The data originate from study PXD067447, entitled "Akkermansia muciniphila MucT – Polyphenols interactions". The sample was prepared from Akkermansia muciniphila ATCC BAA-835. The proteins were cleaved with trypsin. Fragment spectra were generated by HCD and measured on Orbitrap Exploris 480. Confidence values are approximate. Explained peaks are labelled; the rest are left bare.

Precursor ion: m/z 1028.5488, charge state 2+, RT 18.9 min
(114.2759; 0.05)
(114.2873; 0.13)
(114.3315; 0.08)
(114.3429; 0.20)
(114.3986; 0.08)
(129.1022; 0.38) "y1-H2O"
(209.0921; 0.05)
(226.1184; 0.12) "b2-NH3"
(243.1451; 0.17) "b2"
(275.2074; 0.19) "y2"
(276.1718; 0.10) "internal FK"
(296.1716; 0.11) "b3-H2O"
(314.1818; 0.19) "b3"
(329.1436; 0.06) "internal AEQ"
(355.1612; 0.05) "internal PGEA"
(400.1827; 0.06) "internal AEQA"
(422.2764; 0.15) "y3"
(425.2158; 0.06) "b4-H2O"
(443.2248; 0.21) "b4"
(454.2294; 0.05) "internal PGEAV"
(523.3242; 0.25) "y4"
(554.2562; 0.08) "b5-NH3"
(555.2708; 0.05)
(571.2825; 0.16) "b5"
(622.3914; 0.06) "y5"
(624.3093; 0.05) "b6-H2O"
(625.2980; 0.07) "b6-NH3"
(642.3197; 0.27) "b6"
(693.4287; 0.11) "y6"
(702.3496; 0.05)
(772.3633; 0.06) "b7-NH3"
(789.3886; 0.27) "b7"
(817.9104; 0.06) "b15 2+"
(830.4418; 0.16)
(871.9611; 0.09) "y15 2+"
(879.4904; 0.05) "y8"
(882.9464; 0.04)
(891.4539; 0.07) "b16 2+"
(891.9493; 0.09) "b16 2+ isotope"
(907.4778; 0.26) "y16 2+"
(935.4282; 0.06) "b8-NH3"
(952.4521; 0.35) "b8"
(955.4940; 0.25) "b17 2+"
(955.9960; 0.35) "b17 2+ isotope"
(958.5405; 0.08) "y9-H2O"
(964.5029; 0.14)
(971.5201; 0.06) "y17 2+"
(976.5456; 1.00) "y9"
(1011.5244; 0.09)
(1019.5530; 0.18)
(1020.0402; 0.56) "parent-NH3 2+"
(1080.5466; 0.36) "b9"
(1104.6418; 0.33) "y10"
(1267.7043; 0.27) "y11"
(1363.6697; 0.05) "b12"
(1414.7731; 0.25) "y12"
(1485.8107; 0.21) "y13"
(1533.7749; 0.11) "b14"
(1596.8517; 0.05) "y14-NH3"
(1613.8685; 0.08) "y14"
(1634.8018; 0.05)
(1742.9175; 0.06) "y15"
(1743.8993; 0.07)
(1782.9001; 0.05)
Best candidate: NKAEQAFYKPGEAVTFKK
ID confidence: 99%
PTMs: none; Molecular formula: C95H146N24O27; Precursor error: +2.0 ppm; Bonds covered: 16 of 17; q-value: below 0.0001; Order taken from the database: G11-E12